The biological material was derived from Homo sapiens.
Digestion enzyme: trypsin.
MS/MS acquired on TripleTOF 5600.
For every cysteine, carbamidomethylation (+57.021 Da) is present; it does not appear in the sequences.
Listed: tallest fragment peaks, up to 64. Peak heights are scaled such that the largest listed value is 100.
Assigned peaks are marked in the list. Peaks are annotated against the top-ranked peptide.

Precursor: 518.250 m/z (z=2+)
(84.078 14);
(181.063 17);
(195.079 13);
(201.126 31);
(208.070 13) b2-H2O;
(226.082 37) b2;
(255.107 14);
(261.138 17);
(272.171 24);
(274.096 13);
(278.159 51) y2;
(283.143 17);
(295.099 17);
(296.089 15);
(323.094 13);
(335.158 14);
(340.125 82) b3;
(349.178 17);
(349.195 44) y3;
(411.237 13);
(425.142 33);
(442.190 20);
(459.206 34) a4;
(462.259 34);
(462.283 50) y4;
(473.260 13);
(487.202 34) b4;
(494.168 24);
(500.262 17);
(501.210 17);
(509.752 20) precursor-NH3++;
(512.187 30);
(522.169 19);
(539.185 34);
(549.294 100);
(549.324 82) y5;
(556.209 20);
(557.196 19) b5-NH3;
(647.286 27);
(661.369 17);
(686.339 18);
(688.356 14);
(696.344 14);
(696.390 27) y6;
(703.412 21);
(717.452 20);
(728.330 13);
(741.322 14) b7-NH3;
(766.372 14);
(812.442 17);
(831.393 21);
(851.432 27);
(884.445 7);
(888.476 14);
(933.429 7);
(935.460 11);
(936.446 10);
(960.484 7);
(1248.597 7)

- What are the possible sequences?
    [Gln->pyro-Glu]-QNNFSLAMK (confidence 0.99)

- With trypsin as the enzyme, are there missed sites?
  No site was missed.

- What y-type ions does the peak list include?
  y2, y3, y4, y5 and y6.

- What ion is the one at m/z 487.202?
  The signal at m/z 487.202 is annotated b4: the first 4 residues (QNNF), charge 1+.